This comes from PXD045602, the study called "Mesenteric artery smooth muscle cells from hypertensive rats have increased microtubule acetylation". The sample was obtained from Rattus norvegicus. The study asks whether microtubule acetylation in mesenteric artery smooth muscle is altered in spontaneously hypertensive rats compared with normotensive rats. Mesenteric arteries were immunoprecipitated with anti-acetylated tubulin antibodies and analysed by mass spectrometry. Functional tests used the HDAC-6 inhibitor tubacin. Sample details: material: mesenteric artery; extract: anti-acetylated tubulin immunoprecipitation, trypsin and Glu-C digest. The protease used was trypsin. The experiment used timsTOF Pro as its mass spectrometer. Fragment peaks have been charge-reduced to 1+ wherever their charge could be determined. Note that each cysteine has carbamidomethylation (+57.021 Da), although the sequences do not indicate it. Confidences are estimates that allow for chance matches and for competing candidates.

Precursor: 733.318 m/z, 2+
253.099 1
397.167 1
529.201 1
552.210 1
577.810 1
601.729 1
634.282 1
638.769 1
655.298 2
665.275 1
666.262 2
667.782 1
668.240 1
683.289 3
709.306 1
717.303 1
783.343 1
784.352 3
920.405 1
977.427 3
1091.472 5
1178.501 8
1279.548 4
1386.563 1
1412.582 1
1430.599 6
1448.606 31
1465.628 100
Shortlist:
* WTSNGHTEENYK, probability 0.99
Modifications: none
Specificity: one end was not made by the enzyme
Order not fixed by the main ion series: T7-K12
Assignments: 783.343 y6, 920.405 y7, 977.427 y8, 1091.472 y9, 1178.501 y10, 1279.548 y11, 683.289 b6, 529.201 b5-NH3, 665.275 b6-H2O, 666.262 b6-NH3, 1465.628 parent